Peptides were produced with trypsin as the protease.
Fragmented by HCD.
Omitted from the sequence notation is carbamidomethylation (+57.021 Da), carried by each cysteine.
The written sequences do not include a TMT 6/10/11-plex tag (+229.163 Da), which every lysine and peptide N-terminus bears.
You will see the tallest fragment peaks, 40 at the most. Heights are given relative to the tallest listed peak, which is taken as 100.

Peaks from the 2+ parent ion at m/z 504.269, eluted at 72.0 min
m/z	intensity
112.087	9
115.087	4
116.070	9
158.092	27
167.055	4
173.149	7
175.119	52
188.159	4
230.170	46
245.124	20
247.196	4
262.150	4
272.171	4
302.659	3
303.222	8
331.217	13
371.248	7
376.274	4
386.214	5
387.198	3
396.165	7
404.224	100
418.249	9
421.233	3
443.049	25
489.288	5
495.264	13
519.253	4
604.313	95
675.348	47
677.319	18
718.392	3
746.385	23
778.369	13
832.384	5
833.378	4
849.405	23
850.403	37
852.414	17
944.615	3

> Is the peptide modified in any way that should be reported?
No, nothing to report.

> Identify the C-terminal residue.
R, arginine.

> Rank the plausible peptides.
{"TSADAASR": 0.99}

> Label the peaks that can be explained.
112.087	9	immonium R-17
115.087	4	?
116.070	9	?
158.092	27	y1-17
167.055	4	?
173.149	7	?
175.119	52	y1
188.159	4	?
230.170	46	cleaved tag
245.124	20	y2-17
247.196	4	?
262.150	4	y2
272.171	4	?
302.659	3	?
303.222	8	a1
331.217	13	b1
371.248	7	?
376.274	4	?
386.214	5	y4-18
387.198	3	y4-17
396.165	7	?
404.224	100	y4
418.249	9	b2
421.233	3	?
443.049	25	?
489.288	5	b3
495.264	13	p-18(2+)
519.253	4	y5
604.313	95	b4
675.348	47	b5
677.319	18	y7
718.392	3	a6
746.385	23	b6
778.369	13	?
832.384	5	?
833.378	4	?
849.405	23	?
850.403	37	?
852.414	17	?
944.615	3	?

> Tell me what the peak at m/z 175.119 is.
At m/z 175.119: y1, corresponding to the last residue (R), charge 1+.